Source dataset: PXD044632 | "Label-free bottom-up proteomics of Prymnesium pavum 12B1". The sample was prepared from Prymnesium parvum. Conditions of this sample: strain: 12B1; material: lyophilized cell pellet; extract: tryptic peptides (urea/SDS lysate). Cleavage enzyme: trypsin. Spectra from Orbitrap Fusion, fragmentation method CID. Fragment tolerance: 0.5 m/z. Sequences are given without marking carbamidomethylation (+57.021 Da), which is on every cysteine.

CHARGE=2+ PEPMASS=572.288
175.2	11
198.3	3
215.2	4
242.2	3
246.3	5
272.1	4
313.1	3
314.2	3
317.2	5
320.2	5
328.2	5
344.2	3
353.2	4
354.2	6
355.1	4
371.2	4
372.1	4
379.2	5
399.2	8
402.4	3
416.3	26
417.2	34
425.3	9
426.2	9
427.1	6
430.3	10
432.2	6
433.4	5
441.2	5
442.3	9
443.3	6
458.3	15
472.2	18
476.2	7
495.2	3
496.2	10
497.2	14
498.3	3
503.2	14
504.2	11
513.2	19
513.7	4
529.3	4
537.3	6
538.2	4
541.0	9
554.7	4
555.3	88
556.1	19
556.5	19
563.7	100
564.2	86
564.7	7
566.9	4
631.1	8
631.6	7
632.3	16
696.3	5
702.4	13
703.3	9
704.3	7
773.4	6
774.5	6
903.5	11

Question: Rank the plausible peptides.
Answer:
  QLEAAQADAAR, probability 99%

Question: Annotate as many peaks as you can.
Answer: precursor-H2O 2+ = 563.7; precursor-NH3 2+ = 564.2; b5 = 513.2; y5 = 503.2; y7 = 702.4; y1 = 175.2; b5-NH3 = 496.2; b4-NH3 = 425.3; b4 = 442.3; y8 = 773.4; y4 = 432.2; b3-NH3 = 354.2; y2 = 246.3; y3 = 317.2; b3-H2O = 353.2; b3 = 371.2; b2 = 242.2; b5-H2O = 495.2

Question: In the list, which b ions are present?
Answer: b2, b3, b4 and b5.

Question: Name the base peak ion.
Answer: m/z 563.7 = precursor-H2O 2+; the whole peptide after loss of water.

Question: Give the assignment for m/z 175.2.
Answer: m/z 175.2 is due to y1, that is, the last residue (R), charge 1+.